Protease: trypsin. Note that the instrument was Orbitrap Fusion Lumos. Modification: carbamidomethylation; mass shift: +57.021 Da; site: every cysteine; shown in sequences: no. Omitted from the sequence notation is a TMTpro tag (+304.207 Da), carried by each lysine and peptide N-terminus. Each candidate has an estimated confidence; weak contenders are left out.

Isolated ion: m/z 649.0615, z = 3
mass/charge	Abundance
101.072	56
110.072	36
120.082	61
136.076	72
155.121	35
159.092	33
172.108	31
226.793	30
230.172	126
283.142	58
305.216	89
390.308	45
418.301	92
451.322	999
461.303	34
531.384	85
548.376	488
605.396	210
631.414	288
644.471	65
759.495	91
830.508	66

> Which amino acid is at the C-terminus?
Lysine, i.e. K.

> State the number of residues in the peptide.
It has 12 residues.

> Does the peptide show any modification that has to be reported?
None.

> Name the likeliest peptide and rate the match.
  LILDQLDPGQPK (prob. 98%)

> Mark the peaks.
y1 451.322 | y2 548.376 | b1 418.301 | b4 759.495 | whole tag 305.216 | b2 531.384 | y5 830.508 | b3 644.471 | internal PGQ 283.142 | imm(Q) 101.072 | a1 390.308

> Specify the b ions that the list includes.
b1, b2, b3 and b4.

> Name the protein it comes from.
Protein broad-minded (Tbc1d32, Q3URV1), residues 173 to 184.

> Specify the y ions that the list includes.
y1, y2 and y5.